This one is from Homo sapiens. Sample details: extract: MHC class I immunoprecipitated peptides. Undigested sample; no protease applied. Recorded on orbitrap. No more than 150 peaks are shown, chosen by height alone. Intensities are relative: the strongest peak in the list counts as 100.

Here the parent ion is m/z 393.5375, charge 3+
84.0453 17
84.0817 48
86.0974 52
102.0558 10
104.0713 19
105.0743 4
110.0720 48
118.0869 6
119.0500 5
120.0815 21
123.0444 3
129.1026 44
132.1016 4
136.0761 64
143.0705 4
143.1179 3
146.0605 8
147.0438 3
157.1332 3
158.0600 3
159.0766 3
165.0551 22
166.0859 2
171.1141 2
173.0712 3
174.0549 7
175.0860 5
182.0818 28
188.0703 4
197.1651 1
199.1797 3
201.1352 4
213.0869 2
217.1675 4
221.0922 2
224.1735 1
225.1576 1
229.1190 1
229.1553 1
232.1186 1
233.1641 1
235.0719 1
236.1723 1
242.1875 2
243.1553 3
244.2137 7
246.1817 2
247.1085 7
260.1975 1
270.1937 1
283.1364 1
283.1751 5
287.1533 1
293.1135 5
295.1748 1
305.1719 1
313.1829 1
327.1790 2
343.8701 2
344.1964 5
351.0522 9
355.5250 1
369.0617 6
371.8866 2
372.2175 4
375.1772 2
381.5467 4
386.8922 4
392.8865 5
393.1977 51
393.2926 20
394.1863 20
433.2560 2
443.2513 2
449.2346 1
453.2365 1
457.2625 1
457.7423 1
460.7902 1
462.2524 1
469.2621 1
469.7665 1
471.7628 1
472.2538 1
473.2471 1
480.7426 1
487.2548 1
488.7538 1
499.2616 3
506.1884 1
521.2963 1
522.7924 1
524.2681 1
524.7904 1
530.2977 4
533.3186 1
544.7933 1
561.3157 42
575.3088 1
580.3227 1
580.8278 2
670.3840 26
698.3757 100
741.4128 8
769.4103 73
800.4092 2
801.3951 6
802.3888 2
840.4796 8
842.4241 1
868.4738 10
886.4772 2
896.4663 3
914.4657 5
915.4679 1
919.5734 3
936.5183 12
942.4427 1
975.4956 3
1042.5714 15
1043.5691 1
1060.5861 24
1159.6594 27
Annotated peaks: 182.0818 y1, 270.1937 b2, 433.2560 b3, 561.3157 b4, 698.3757 b5, 769.4103 b6, 868.4738 b7, 499.2616 b8²⁺, 293.1135 y2-H2O, 533.3186 a4, 670.3840 a5, 741.4128 a6, 840.4796 a7, 143.1179 internal AV-CO, 171.1141 internal AV, 229.1190 internal VE, 84.0453 imm E-H2O, 86.0974 imm L/I, 102.0558 imm E, 110.0720 imm H, 136.0761 imm Y
First choice: RLYQHAVEY
Match probability: 0.99
Elemental formula: C54H79N15O15
Calculated mass: 1177.5880 Da
Precursor error: +2.3 ppm
Bonds covered: 7 of 8
Protein: Vacuolar protein sorting-associated protein 4A (VPS4A, Q9UN37)
Taxon: Homo sapiens
Residues the ladder does not order: R1-L2